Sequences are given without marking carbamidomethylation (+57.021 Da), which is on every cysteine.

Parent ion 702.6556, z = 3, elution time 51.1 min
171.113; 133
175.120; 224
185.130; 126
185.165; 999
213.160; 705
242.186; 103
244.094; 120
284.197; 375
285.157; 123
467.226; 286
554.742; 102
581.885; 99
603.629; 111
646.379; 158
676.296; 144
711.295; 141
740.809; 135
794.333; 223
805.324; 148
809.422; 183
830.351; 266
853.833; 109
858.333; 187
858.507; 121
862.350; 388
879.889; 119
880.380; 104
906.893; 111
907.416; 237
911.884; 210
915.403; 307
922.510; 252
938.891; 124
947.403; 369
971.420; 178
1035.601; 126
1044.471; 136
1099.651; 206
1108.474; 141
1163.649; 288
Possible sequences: {"VLAVNQ[+0.9840]ENEHLM[+15.9949]EDYER": "moderate", "VLAVN[+0.9840]QENEHLM[+15.9949]EDYER": "very weak"}
Species: Mus musculus
Matched peaks (first sequence):
y1	175.120
y3	467.226
y5	711.295
y6	858.333
y7	971.420
y8	1108.474
y8++	554.742
y11++	740.809
y12++	805.324
y13++	862.350
y14++	911.884
y15++	947.403
b2	213.160
b3	284.197
y6-CH4SO	794.333
y7-CH4SO	907.416
y8-CH4SO	1044.471
y13-CH4SO++	830.351
y13-NH3++	853.833
y14-CH4SO++	879.889
y15-CH4SO++	915.403
y15-NH3++	938.891
a2	185.165
internal AV	171.113
internal LA	185.130
internal NQ[+0.9840]	244.094
internal AVN	285.157

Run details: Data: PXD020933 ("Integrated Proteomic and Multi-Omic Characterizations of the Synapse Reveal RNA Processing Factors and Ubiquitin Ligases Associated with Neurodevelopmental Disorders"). Organisms in this study: Homo sapiens and Mus musculus. Conditions of this sample: material: cortex; genotype: wild type; treatment: immunoprecipitation with anti-CUL3; time: adult; extract: immunoprecipitate. Digestion was done with trypsin. Run on Q Exactive, fragmented with HCD.